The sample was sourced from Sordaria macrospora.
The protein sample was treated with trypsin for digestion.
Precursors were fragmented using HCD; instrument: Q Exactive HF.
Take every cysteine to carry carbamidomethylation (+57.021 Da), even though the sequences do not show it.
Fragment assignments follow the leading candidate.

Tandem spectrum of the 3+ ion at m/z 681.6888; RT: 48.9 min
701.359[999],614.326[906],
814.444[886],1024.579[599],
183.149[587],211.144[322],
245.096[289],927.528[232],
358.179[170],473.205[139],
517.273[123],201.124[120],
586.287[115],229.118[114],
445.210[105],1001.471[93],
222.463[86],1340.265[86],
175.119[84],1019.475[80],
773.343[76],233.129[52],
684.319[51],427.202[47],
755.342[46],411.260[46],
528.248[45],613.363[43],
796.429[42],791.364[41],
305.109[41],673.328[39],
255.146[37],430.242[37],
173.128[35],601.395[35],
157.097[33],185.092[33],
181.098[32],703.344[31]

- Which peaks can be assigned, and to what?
  int. SP-CO 157.10
y1 175.12
int. PI-CO 183.15
int. SP 185.09
a2 201.12
int. PI 211.14
b2 229.12
int. PM[Oxidation] 245.10
y2-NH3 255.15
int. PM[Oxidation]L 358.18
int. PILS 411.26
y4 430.24
a4 445.21
b4 473.21
y5 517.27
b5 586.29
y6 614.33
b6 673.33
y7 701.36
y8-H2O 796.43
y8 814.44
y9 927.53
b10-H2O 1001.47
b10 1019.48
y10 1024.58

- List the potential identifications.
  IDPM[Oxidation]LSTSSAPILSPSTGPR (very high)

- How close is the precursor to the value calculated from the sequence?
  Compared with the calculated m/z (681.6857), the error amounts to +4.5 ppm.

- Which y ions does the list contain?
  y1, y4, y5, y6, y7, y8, y9 and y10.